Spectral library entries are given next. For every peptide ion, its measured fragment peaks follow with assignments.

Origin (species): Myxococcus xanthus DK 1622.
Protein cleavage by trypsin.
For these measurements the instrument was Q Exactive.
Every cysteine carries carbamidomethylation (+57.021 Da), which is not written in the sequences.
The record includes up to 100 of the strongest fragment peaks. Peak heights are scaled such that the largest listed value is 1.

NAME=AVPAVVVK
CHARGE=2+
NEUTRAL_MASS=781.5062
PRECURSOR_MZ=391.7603
#mz  Height  Annotation
55.055  0.032
56.050  0.032
57.071  0.093
60.045  0.010
66.574  0.040
66.578  0.058
70.030  0.012
70.066  0.951  Imm-P
71.086  0.184
72.082  0.656  Imm-V
74.061  0.043
84.045  0.056
84.082  0.169  Imm-K-17
86.097  0.789
88.040  0.022
98.061  0.031
101.072  0.012
101.108  0.013  Imm-K
102.055  0.048
104.053  0.029
110.072  0.087
112.087  0.027
113.133  0.019
115.087  0.103
120.081  0.143
126.055  0.025
129.102  0.301  y1-18
130.066  0.037
130.086  0.157  y1-17
132.081  0.043
136.076  0.215
141.102  0.126  internal PA-28
143.082  0.054
143.118  1.000  a2
147.113  0.320  y1
149.023  0.927
158.092  0.034
159.091  0.100
167.021  0.010
167.034  0.193
169.097  0.189  internal PA
169.134  0.023  internal VP-28
170.060  0.135
171.113  0.261  b2
171.149  0.031  internal VV-28
173.129  0.011
175.119  0.142
183.149  0.096
187.144  0.061
197.127  0.012  internal VP
199.144  0.037  internal VV
199.181  0.051
211.144  0.040
215.140  0.012
217.134  0.091
218.151  0.063
227.175  0.011
228.170  0.011  y2-18
239.667  0.012
240.171  0.012  a3
244.165  0.011
245.129  0.059
246.156  0.163
246.181  0.106  y2
253.664  0.021
268.165  0.303  b3
270.182  0.030  internal AVV
271.182  0.027
286.165  0.039
288.203  0.010
289.132  0.023
294.181  0.049
304.161  0.011
306.162  0.022
306.708  0.662  y6^2+
333.177  0.025
334.690  0.113
339.240  0.114
345.250  0.066  y3
367.234  0.330  internal VPAV
371.239  0.011
423.226  0.021
438.308  0.027
444.319  0.101  y4
466.301  0.069  internal PAVVV
478.324  0.021
506.322  0.060
515.356  0.139  y5
556.319  0.050
571.320  0.158
575.326  0.047
591.410  0.023
595.277  0.023
612.408  0.253  y6
Estimated confidence: high

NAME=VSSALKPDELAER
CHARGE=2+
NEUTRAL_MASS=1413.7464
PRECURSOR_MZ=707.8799
#mz  Height  Annotation
110.072  0.034
112.088  0.017  Imm-R-17
115.087  0.010
120.081  0.013
129.103  0.407
136.076  0.011
141.103  0.029
147.113  0.012
158.094  0.010  y1-17
159.076  0.016  internal SA
159.113  0.034  a2
169.097  0.060  b2-18
171.113  0.010
175.119  0.159  y1
183.113  0.010
187.109  0.053  b2
200.141  0.011
228.052  0.011
228.098  0.039  internal SSA-18
228.134  0.017
238.119  0.014
240.135  0.032
242.186  0.130  internal LK
246.108  0.100  internal SSA
256.129  0.126  b3-18
268.675  0.010
272.163  0.019  internal SAL
274.139  0.056  b3
289.163  0.020
299.172  0.036
311.171  0.015
317.184  0.034  a4
327.167  0.181  b4-18
331.199  0.047
341.182  0.047  internal KPD
345.178  0.115  b4
359.193  0.176  internal SSAL
369.174  0.011
412.258  0.010
413.241  0.019
415.207  0.013  y7^2+
422.241  0.012
430.267  0.103  a5
440.252  0.045  b5-18
458.261  0.088  b5
479.258  0.051  y8^2+
488.285  0.054  y4
535.797  0.012  y9^2+
571.315  0.015  y10^2+
580.307  0.011
614.833  0.046  y11^2+
617.327  0.141  y5
643.332  0.018
649.344  0.012  y12-18^2+
658.344  0.079  y12^2+
689.864  0.012
698.870  0.019  p-18^2+
699.374  0.043  p-17^2+
732.360  0.032  y6
761.012  0.011
829.405  1.000  y7
957.499  0.291  y8
1070.586  0.125  y9
1141.620  0.037  y10
1228.659  0.038  y11
Estimated confidence: high